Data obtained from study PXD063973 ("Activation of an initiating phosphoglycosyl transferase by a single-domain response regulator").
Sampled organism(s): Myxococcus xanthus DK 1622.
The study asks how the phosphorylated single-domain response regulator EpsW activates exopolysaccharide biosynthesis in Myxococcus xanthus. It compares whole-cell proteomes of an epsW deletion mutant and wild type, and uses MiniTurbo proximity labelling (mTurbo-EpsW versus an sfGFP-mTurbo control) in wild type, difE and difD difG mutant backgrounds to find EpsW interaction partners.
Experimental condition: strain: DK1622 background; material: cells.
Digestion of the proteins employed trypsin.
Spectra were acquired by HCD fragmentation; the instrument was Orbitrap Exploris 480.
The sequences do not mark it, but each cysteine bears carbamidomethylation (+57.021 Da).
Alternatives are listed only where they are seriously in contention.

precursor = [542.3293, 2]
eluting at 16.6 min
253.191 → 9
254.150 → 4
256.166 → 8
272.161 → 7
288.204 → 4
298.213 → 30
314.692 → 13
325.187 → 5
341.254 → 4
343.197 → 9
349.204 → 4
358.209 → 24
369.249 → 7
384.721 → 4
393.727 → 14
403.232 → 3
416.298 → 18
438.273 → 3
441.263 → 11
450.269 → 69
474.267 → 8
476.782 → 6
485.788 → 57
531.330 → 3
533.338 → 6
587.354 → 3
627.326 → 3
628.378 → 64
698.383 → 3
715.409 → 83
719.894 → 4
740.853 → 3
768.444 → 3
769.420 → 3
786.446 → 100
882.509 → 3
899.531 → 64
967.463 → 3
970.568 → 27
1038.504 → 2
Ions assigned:
  254.150 int(LAS-H2O)
  256.166 int(ALA)
  272.161 int(LAS)
  288.204 y2
  298.213 b3
  314.692 y5++
  341.254 a4
  343.197 int(ALAS)
  349.204 y6-H2O++
  358.209 y6++
  369.249 b4
  384.721 y7-H2O++
  393.727 y7++
  416.298 y3
  438.273 b5-H2O
  441.263 y8-H2O++
  450.269 y8++
  476.782 y9-H2O++
  485.788 y9++
  531.330 y4
  628.378 y5
  698.383 y6-NH3
  715.409 y6
  769.420 y7-NH3
  786.446 y7
  882.509 y8-NH3
  899.531 y8
  970.568 y9
Ranking:
- IALASPDKIR (99%)
Modified residues: none
Chemical formula: C48H86N14O14
Monoisotopic mass: 1082.6448 Da
Cleavages seen: 8 of 9
Protein match: DNA-directed RNA polymerase subunit beta' (rpoC, Q1D7U2)
Organism: Myxococcus xanthus
Neutral mass: 1082.644 Da
Order not shown by the fragments: I9-R10